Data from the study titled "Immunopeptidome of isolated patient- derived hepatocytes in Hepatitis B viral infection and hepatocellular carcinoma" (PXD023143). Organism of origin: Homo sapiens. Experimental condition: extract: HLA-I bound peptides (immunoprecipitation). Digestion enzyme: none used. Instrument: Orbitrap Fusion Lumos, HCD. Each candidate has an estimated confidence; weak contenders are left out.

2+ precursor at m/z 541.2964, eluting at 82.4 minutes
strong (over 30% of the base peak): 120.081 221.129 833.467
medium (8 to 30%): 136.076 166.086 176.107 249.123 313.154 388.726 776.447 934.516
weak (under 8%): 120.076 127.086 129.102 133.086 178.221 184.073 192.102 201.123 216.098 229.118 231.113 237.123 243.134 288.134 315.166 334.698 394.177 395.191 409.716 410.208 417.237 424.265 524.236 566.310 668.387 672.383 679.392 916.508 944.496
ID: FTGPLRPFF
Chance of being right: 99%
Other possibilities: none
Modified residues: none | Elemental formula: C55H76N12O11 | Calculated monoisotopic mass: 1080.5757 Da | Mass error: +2.4 ppm | Protein's organism: Homo sapiens | Measured neutral mass: 1080.578 Da | Stretches of unproven order: none
Fragment annotation:
- imm F, 120.081
- y1, 166.086
- a2, 221.129
- b2-H2O, 231.113
- b2, 249.123
- b3-H2O, 288.134
- y2, 313.154
- y6 2+, 388.726
- y3, 410.208
- y7 2+, 417.237
- internal GPLR, 424.265
- y4, 566.310
- b6, 672.383
- y5, 679.392
- y6, 776.447
- y7, 833.467
- b8, 916.508
- y8, 934.516